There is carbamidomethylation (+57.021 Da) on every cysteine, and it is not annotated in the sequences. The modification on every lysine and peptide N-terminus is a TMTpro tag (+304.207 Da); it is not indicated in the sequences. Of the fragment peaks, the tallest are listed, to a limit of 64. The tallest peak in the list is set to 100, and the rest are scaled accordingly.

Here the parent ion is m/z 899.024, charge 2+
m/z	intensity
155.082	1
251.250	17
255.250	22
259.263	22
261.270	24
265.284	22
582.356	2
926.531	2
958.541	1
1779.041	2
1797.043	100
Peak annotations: 582.356 [y2 +MK], 926.531 [y6], 958.541 [b7], 1797.043 [precursor]
Candidates:
#1 GIGPEISASVMK | 0.90
Mods: only the fixed ones | Calculated mass: 1796.0363 Da | Explained intensity: 49% | Specificity: one end was not made by the enzyme | Order not fixed by the main ion series: G1-I6, A8-V10, M11-K12

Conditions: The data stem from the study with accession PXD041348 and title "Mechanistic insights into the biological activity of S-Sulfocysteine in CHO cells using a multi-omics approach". Source species: Cricetulus griseus. Conditions of this sample: run type: fraction series; strain: CHO-K1 GS; material: cells; extract: tryptic peptides, high pH reversed-phase fraction; fraction: fraction 3. Digestion of the proteins employed trypsin. The spectra were recorded on timsTOF Pro.